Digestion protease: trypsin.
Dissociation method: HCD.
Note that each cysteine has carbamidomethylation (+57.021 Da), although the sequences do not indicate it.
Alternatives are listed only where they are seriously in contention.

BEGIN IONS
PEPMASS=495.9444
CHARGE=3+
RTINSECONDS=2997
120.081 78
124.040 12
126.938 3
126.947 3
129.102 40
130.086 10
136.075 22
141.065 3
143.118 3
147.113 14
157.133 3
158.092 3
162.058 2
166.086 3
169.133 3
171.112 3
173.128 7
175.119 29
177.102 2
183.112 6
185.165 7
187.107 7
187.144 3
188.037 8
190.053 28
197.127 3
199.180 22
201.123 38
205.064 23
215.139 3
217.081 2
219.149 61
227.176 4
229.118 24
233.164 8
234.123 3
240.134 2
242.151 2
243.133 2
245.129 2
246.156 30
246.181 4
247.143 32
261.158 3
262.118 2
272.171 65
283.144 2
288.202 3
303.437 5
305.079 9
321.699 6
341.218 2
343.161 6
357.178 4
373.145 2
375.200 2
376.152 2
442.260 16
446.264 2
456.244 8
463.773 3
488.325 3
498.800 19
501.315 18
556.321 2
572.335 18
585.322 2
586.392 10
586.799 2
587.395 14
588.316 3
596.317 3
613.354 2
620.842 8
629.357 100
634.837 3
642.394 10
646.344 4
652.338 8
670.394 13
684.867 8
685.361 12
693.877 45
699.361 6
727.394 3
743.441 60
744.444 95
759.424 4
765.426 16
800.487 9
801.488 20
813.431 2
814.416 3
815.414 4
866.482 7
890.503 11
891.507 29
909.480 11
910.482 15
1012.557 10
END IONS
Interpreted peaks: 120.081 imm F, 158.092 y1-NH3, 175.119 y1, 201.123 a2, 229.118 b2, 246.156 y2, 343.161 b3, 375.200 y3, 442.260 y8++, 498.800 y9++, 556.321 b10++, 572.335 y10++, 620.842 b11++, 629.357 y11++, 670.394 y6, 684.867 y12-H2O++, 685.361 y12-NH3++, 693.877 y12++, 866.482 y8-NH3, 1012.557 b9
Peptide call: VENFLGRPVVEAR (prob. 99%)
Elemental formula: C66H108N20O19
Calculated mass: 1484.8100 Da
Precursor error: +0.9 ppm
Bonds covered: 10 of 12
Measured neutral mass: 1484.811 Da
Order not fixed by the main ion series: G6-R7, P8-V9